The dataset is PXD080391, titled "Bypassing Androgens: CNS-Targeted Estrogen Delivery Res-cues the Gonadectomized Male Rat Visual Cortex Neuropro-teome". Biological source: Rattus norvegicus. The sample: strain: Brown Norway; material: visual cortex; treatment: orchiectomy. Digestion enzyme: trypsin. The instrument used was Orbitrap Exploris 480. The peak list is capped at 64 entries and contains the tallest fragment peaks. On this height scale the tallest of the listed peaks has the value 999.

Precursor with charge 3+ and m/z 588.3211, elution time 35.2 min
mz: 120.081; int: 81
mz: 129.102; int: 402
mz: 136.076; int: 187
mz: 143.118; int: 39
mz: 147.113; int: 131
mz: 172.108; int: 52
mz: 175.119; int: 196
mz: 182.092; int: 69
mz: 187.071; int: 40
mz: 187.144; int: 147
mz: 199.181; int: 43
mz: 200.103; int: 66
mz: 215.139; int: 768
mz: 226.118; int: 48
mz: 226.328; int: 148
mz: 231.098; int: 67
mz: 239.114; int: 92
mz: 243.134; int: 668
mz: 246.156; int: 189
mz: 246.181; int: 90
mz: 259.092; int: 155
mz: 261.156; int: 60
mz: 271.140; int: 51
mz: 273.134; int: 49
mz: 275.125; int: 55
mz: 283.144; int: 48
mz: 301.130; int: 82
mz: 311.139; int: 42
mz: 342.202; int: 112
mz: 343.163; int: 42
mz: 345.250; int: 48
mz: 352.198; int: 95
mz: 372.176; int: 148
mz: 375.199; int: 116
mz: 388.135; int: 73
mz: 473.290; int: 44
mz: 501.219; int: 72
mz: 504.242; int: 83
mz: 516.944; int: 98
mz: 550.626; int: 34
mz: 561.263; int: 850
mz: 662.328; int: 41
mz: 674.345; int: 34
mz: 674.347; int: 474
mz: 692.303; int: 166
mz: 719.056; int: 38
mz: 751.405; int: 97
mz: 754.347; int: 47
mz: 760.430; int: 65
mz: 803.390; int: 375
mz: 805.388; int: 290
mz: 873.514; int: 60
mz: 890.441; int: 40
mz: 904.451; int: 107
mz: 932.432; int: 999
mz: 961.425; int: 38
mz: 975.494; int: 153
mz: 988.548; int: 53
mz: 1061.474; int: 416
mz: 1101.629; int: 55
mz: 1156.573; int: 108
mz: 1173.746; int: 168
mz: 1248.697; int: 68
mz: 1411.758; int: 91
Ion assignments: y1 +K = 147.113; y2 +N = 261.156; y6 = 760.430; y7 +L = 873.514; y8 +D = 988.548; y9 +I = 1101.629; y10 +F = 1248.697; y11 +Y = 1411.758; y12^3 +H = 516.944; y13^3 +T = 550.626; b2 +IT = 215.139; b3 +H = 352.198; b5 +YF = 662.328; b7 +ID = 890.441; y1-18 = 129.102; a2 = 187.144; Imm-F = 120.081; Imm-Y = 136.076
Likeliest peptide: ITHYFIDLNKKENK [confident, 99%]
Intensity explained: 25%
Bonds covered: 10 of 13
Neutral mass: 1761.941 Da
Stretches of unproven order: N9-E12
Apparently also in the isolation window: IEEELGEEAR [z=2] - y1 = 175.119; b2 = 243.134; y2 = 246.156; b3 = 372.176; y3 = 375.199; b4 = 501.219; y4 = 504.242; y5 = 561.263; y6 = 674.347; y7 = 803.390; y8 = 932.432; y9 = 1061.474